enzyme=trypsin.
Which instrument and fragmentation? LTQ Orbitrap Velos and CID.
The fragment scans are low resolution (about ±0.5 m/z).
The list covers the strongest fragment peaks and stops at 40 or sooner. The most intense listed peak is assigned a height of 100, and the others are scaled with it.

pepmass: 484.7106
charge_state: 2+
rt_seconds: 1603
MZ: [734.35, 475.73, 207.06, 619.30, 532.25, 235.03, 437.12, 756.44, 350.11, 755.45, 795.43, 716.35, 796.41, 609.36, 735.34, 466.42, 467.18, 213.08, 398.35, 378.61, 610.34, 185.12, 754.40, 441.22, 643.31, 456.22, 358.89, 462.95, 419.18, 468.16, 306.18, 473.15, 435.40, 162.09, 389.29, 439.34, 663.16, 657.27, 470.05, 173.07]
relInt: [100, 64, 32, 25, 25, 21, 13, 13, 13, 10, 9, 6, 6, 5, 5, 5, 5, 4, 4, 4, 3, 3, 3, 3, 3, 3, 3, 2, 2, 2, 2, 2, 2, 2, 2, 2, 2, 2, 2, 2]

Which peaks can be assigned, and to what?
306.18 y2 | 532.25 y4 | 619.30 y5 | 734.35 y6 | 441.22 y7(2+) | 235.03 b2 | 350.11 b3 | 437.12 b4 | 663.16 b6 | 716.35 y6-H2O | 419.18 b4-H2O | 207.06 a2 | 475.73 precursor-H2O(2+) | 735.34 y6 13C

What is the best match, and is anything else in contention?
SFDSPEMR
How sure: firm, 99%

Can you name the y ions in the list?
y2, y4, y5, y6 and y7.

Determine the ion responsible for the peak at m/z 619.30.
m/z 619.30 corresponds to y5, i.e. the last 5 residues (SPEMR), charge 1+.

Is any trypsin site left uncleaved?
None were missed.

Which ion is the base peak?
m/z 734.35 is assigned as y6, that is, the last 6 residues (DSPEMR), charge 1+.